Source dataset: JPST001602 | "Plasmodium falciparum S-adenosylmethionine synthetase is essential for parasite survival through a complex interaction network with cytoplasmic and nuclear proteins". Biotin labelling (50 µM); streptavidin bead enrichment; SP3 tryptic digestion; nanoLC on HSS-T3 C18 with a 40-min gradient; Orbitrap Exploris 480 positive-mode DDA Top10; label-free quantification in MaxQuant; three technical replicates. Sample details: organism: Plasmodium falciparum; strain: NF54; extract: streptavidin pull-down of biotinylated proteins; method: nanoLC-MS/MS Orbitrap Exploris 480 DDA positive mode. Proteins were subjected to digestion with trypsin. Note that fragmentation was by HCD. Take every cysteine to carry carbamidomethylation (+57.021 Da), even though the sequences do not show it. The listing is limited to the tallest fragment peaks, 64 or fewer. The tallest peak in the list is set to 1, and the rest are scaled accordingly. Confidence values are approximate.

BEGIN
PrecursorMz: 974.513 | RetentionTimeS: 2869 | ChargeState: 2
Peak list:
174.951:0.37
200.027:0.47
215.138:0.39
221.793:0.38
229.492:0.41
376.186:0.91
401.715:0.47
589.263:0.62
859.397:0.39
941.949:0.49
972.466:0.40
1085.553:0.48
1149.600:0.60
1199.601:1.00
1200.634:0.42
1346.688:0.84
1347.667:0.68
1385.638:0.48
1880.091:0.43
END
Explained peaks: b3 (376.186), y5 (589.263), y8 (859.397), y9 (972.466), y10 (1085.553), y12 (1199.601), y13 (1346.688)
Best candidate: IDFLLFGGILGNVPSDDR [highly likely]
Modifications: none
Elemental formula: C89H138N22O27
Theoretical neutral mass: 1947.0102 Da
Bond coverage: 7 of 17
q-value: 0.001
Residues whose order the peaks leave open: I1-F3, G11-V13, P14-R18